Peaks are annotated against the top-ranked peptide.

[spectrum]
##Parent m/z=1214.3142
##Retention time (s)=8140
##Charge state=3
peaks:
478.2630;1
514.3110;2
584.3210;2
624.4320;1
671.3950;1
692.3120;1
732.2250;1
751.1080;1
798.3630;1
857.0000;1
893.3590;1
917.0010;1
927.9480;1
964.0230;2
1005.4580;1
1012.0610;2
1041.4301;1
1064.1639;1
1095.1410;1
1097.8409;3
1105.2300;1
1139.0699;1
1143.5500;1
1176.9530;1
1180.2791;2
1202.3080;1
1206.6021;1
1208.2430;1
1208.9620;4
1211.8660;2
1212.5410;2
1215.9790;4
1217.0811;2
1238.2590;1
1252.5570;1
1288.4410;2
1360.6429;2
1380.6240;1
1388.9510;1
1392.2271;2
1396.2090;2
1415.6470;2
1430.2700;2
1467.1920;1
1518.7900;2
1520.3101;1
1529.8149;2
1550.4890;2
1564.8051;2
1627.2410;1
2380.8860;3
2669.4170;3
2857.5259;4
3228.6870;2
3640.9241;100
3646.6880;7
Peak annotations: [(964.0230, "y17(2+)"), (2669.4170, "y24"), (2857.5259, "y26"), (1564.8051, "y29(2+)"), (1529.8149, "b15"), (1520.3101, "y28-H2O(2+)")]
Top hit: LTAQVASLTSELTTLNATIQQQDQELAGLKQQAK [60%]; or something else [40%]

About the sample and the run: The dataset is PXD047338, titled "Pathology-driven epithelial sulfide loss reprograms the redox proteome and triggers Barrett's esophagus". The sample was taken from Homo sapiens. The sample: material: esophageal biopsy. Digested with trypsin. The mass spectrometer used for acquisition was timsTOF Pro 2.